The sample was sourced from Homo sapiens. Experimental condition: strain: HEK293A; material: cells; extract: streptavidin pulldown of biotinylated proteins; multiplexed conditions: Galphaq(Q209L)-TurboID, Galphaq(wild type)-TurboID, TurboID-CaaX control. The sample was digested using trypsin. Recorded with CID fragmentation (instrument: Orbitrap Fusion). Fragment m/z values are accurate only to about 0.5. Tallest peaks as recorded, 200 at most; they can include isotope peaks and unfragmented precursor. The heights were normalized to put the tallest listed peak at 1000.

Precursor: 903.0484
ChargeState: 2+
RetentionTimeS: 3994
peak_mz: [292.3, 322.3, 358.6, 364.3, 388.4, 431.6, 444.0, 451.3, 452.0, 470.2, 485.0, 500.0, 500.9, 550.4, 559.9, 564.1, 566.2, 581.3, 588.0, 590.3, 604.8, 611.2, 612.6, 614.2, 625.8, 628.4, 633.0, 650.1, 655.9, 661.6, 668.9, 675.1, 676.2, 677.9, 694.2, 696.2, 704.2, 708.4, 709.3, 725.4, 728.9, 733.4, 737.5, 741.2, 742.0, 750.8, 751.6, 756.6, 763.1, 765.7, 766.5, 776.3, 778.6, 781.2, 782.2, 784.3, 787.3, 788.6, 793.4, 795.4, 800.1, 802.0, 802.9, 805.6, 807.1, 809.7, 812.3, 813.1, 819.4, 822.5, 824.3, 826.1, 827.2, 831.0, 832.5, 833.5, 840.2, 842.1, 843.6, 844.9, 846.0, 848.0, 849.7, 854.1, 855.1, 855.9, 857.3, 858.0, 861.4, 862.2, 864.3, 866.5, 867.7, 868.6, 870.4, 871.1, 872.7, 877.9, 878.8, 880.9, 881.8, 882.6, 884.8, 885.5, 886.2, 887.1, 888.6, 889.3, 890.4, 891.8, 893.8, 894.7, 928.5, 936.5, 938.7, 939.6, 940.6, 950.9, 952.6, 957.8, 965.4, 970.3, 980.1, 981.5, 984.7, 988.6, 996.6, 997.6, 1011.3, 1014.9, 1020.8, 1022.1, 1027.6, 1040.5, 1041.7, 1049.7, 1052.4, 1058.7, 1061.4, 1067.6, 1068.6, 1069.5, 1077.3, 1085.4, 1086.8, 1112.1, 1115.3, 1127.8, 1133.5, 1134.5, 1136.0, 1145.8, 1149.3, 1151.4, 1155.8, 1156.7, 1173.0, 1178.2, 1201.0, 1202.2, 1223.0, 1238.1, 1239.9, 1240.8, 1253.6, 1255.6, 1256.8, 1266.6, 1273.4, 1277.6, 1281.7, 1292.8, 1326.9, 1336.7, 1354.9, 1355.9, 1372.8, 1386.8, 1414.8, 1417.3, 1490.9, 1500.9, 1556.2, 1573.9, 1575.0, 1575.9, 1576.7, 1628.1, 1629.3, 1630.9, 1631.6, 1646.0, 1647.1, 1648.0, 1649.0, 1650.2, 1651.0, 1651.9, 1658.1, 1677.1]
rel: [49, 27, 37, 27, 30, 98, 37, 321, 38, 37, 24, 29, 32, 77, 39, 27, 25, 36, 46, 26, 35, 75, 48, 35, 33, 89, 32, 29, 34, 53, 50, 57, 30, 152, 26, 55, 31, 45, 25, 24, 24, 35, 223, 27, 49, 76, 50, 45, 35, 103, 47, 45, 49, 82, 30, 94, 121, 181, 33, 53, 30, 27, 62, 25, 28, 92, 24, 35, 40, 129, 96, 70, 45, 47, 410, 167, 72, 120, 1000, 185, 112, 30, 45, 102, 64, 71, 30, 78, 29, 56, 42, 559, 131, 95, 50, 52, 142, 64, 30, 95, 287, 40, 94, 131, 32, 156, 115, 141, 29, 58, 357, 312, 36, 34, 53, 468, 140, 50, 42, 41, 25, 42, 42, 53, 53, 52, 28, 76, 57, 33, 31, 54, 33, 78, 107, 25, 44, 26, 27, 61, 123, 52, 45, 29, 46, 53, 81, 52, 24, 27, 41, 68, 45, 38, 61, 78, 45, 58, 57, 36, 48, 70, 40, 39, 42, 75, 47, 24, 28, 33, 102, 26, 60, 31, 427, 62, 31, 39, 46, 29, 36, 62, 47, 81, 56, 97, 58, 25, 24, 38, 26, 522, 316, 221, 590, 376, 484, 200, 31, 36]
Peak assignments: 451.3 -> y1+, 550.4 -> y2+, 866.5 -> y5+, 1068.6 -> y7+, 737.5 -> b1+, 939.6 -> b3+, 1040.5 -> b4+, 1127.8 -> b5+, 1255.6 -> b6+, 628.4 -> b6++, 1354.9 -> b7+, 677.9 -> b7++, 893.8 -> parent-H2O++, 867.7 -> y5+ iso1, 940.6 -> b3+ iso1, 1069.5 -> y7+ iso1, 1256.8 -> b6+ iso1, 1355.9 -> b7+ iso1
Match: [TMTpro]-K[TMTpro]SDTSQVK[TMTpro]
Match probability: 99%
Modifications: a TMTpro tag on the N-terminus, a TMTpro tag on K1 and a TMTpro tag on K8
Molecular formula: C60[13C]21H140N14[15N]6O24
Calculated monoisotopic mass: 1804.0876 Da
Mass error: -3.0 ppm
Explained intensity: 20%
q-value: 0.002
Taxon: Homo sapiens
Measured neutral mass: 1804.082 Da